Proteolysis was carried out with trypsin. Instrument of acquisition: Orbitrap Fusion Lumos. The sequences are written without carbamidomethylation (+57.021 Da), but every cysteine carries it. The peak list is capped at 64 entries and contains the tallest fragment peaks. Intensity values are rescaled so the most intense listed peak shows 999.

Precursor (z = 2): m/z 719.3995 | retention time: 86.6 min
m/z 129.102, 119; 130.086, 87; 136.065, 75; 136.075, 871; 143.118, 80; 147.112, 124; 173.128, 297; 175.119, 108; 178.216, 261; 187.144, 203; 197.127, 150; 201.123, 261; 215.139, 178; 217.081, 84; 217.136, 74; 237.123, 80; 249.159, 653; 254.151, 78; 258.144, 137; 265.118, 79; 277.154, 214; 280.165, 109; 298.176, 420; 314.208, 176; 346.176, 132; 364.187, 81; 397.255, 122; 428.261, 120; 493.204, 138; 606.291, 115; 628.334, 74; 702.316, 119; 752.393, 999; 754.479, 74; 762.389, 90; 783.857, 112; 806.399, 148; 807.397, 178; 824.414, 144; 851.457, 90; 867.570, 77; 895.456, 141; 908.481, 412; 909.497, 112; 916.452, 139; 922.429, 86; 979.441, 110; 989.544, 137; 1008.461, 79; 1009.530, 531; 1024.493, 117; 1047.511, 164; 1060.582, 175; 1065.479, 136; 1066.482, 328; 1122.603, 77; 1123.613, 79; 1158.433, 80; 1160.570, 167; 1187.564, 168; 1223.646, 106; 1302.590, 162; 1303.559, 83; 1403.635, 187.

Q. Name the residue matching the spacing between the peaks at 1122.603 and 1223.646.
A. A difference of 101.043 is observed; it matches threonine (T), residue mass 101.048.

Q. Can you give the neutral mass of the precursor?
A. The calculation (m/z − 1.00728) × 2 returns 1436.784 Da.

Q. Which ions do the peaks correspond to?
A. 129.102 y1-H2O; 130.086 y1-NH3; 147.112 y1; 187.144 a2; 197.127 b2-H2O; 215.139 b2; 254.151 internal GVP; 258.144 internal TGV; 298.176 b3-H2O; 397.255 y3; 493.204 internal PEEH; 606.291 internal PEEHI; 752.393 y6; 851.457 y7; 908.481 y8; 1009.530 y9; 1122.603 y10; 1123.613 y10 iso1; 1223.646 y11

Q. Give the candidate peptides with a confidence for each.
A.
1. ITTLTGVPEEHIK	99%

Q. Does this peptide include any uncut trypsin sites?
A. There are none.

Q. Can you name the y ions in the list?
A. y1, y3, y6, y7, y8, y9, y10 and y11.